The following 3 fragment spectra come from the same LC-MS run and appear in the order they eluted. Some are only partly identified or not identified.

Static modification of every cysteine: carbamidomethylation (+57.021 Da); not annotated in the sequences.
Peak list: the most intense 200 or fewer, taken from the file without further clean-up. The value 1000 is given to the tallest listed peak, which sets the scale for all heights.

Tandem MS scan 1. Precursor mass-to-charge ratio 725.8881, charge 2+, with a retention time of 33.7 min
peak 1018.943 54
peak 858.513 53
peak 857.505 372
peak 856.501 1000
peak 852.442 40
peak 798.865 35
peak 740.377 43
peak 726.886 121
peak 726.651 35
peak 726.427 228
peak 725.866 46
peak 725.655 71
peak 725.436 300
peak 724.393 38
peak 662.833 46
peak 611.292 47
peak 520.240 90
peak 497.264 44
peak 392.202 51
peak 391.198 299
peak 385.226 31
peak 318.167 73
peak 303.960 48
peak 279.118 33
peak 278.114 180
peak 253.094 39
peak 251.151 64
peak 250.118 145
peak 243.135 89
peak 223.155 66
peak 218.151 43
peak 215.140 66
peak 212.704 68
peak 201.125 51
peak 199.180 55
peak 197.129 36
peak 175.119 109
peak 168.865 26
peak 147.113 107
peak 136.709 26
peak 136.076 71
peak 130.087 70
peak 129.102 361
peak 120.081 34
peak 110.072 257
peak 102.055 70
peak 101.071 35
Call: unidentified
Observed mass: 1449.762 Da

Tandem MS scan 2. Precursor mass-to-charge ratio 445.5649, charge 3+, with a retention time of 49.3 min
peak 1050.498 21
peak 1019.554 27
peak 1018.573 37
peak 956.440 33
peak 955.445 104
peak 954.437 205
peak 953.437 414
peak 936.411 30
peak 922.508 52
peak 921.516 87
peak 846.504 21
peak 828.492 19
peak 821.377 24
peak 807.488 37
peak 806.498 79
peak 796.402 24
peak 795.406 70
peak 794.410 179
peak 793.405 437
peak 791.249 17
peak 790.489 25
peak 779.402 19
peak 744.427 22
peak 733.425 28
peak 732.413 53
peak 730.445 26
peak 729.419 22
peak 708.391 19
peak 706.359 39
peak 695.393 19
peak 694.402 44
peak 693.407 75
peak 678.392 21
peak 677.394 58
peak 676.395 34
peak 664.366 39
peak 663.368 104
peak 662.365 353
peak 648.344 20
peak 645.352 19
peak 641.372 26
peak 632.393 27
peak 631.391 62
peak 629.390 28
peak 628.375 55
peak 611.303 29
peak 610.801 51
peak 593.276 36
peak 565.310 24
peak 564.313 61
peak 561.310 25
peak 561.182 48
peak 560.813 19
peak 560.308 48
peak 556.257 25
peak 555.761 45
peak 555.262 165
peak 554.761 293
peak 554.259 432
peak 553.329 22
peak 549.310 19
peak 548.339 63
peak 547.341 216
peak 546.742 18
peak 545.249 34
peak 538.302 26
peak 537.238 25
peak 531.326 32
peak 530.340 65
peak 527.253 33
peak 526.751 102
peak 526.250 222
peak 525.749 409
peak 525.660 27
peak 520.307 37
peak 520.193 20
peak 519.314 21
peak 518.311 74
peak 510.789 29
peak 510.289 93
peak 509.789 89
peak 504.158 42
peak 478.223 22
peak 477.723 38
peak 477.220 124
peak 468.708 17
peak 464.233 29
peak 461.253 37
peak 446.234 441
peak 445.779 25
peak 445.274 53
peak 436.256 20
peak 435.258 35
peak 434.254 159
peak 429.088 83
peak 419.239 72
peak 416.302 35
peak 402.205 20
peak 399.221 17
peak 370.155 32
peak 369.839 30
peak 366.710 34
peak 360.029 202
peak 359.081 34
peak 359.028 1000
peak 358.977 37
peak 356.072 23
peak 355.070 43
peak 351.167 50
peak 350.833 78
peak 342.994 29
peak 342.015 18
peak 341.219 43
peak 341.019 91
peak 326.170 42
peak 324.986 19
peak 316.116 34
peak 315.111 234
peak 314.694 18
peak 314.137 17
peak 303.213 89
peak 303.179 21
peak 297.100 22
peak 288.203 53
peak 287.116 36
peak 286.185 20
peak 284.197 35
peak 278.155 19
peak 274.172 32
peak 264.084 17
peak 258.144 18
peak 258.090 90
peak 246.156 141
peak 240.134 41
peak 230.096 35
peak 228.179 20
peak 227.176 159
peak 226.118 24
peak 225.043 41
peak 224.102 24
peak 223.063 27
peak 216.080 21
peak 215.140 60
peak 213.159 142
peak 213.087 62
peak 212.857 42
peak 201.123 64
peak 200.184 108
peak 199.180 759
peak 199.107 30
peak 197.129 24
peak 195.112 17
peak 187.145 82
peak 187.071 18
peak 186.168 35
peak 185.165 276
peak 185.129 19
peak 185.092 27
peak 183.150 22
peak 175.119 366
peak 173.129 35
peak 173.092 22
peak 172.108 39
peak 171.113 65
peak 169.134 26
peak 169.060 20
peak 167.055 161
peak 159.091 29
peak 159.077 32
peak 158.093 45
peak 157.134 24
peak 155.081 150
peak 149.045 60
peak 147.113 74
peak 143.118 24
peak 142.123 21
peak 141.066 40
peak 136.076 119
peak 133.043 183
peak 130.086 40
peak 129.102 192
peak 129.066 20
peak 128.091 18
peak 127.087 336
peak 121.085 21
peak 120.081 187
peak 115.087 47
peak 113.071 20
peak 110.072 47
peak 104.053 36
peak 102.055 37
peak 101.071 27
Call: LLGPCMDIMKR at M+1 (highly likely, 90%)
Backbone bonds with an ion: 10 of 10; Observed mass: 1333.673 Da (M+1 peak)
Fragment assignments: imm(M) = 104.053, imm(C(cam)) = 133.043, y1-NH3+ = 158.093, y1+ = 175.119, a2+ = 199.180, a2+ iso1 = 200.184, b2+ = 227.176, b2+ iso1 = 228.179, y4++ = 274.172, b3+ = 284.197, y2-NH3+ = 286.185, y2+ = 303.213, int. GPC = 315.111, int. GPC iso1 = 316.116, y8+++ = 350.833, y8+++ iso1 = 351.167, y9+++ = 369.839, y3+ = 434.254, y3+ iso1 = 435.258, y7-NH3++ = 468.708, y7++ = 477.220, y7++ iso1 = 477.723, y7++ iso2 = 478.223, int. PCMD = 504.158, y8++ = 525.749, y8++ iso1 = 526.250, y8++ iso2 = 526.751, y8++ iso3 = 527.253, y9-H2O++ = 545.249, y4+ = 547.341, y9++ = 554.259, y9++ iso1 = 554.761, y9++ iso2 = 555.262, y9++ iso3 = 555.761, y10++ = 610.801, y10++ iso1 = 611.303, y5+ = 662.365, y5+ iso1 = 663.368, y5+ iso2 = 664.366, y6+ = 793.405, y6+ iso1 = 794.410, y6+ iso2 = 795.406, y7-NH3+ = 936.411, y7+ = 953.437, y7+ iso1 = 954.437, y7+ iso2 = 955.445, y7+ iso3 = 956.440, y8+ = 1050.498
Probable co-eluting peptide: VLTPDLYNKLR (3+), giving b2+ = 213.159, y2+ = 288.203, y4+ = 530.340, y5+ = 693.407, y7+ = 921.516, y8+ = 1018.573

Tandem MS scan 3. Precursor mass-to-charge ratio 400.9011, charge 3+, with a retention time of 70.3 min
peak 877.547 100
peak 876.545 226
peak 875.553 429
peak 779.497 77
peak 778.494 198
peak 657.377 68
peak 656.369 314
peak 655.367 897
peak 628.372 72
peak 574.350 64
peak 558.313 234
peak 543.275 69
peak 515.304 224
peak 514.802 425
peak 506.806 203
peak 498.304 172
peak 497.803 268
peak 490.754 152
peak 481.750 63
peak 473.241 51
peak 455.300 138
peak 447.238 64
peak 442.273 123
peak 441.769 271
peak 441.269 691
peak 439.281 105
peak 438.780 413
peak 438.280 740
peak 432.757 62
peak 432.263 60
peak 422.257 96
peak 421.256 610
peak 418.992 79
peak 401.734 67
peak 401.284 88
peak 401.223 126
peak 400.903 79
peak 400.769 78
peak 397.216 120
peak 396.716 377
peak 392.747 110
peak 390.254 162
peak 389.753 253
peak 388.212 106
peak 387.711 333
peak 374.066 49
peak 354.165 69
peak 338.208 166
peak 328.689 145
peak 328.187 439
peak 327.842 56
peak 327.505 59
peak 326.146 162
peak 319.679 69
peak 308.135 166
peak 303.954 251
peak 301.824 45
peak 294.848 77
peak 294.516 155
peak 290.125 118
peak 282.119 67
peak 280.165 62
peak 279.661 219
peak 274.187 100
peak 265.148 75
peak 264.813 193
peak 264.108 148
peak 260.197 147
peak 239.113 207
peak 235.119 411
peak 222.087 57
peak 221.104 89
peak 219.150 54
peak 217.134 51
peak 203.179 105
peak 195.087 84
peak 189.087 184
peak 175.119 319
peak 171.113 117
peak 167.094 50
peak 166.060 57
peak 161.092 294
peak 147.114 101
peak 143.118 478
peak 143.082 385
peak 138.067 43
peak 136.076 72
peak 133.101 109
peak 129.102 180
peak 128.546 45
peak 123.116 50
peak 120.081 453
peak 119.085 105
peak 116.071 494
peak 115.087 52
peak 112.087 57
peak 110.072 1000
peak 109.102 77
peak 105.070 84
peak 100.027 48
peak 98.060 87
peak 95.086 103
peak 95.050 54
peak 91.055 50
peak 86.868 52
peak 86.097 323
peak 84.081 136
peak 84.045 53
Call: none found
Observed mass: 1199.681 Da

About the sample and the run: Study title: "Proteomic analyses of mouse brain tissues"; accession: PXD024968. The biological source of the sample is Mus musculus. Digestion was done with trypsin. Instrument: Q Exactive HF (fragmentation by HCD).